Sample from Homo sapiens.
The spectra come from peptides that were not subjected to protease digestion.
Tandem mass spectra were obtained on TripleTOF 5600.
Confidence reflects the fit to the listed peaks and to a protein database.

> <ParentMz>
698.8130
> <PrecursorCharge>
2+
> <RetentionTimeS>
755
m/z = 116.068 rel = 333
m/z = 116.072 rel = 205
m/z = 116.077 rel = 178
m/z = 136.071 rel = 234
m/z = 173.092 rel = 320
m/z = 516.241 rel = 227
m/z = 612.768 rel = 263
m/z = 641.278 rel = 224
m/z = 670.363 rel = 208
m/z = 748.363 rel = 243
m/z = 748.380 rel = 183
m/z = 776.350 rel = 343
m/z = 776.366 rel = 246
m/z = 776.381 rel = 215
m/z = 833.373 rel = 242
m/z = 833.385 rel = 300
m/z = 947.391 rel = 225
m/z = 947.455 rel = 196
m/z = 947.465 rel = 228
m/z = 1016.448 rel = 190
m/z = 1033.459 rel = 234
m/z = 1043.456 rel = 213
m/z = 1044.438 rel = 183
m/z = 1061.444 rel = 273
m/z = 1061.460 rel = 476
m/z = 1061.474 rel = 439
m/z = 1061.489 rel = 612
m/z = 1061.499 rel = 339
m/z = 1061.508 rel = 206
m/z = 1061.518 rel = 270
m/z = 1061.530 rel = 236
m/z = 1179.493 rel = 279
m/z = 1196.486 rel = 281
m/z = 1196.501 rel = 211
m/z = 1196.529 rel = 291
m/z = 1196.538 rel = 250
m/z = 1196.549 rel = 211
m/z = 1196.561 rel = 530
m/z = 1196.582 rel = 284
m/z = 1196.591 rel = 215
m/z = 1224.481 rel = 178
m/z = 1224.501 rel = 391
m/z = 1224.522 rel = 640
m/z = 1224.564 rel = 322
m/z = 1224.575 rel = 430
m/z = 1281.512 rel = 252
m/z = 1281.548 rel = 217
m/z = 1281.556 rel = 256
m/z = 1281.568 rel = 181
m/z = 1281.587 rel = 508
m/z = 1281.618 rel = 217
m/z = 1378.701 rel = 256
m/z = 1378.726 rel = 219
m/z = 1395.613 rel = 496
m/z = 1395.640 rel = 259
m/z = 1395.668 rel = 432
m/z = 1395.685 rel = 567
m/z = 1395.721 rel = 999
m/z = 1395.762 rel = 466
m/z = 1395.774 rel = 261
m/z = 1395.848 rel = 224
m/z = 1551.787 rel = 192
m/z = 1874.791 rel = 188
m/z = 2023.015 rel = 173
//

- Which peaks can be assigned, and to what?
  1224.522 b12, 1061.460 b11, 776.350 b7, 173.092 y2, 1196.529 a12, 612.768 b12++, 748.363 a7, 833.373 b8, 1033.459 a11, 516.241 b5, 641.278 b13++, 1281.548 b13, 1043.456 b11-H2O, 116.072 y1, 1044.438 b11-NH3

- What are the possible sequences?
  RNMGGPYGGGNYGP (secure, 99%)

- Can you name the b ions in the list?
  b5, b7, b8, b11, b12 and b13.

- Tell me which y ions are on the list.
  y1 and y2.

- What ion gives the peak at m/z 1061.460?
  The ion b11 accounts for m/z 1061.460: the first 11 residues (RNMGGPYGGGN), charge 1+.